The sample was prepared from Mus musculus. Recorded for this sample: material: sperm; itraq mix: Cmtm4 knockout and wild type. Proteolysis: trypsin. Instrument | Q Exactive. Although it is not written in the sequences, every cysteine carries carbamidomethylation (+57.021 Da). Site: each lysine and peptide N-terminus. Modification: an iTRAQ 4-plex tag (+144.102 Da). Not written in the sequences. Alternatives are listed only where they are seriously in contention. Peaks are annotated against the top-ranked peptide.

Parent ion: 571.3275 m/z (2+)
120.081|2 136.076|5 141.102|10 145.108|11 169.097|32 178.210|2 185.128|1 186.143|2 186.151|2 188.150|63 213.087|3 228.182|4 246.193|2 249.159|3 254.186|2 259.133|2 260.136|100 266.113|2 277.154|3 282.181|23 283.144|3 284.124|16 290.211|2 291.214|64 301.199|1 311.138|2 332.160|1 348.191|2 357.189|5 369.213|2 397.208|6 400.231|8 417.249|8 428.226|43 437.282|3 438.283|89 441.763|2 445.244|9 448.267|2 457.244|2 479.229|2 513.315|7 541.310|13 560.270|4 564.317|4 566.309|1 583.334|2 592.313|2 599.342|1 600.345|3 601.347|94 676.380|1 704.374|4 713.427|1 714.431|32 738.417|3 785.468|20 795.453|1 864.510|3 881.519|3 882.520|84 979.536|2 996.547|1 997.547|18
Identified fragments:
y1 291.214
y2 438.283
y3 601.347
y4 714.431
y5 785.468
y6 882.520
y6++ 441.763
b1 260.136
b2 357.189
b3 428.226
b4 541.310
b5 704.374
y3-H2O 583.334
a3 400.231
a4 513.315
a5 676.380
internal PA-CO 141.102
internal PA 169.097
internal AI 185.128
internal IY-CO 249.159
internal IY 277.154
internal PAI 282.181
internal YF-CO 283.144
internal YF 311.138
internal AIY 348.191
internal PAIY 445.244
internal PAIYF 592.313
immonium F 120.081
immonium Y 136.076
intact tag 145.108
Leading candidate: DPAIYFK
Assignment confidence: 0.99
Runners-up: none found
Modified residues: only the fixed ones
Monoisotopic mass: 1140.6423 Da
Matched intensity: 79%
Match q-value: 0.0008
Measured neutral mass: 1140.640 Da
Specificity: one end was not made by the enzyme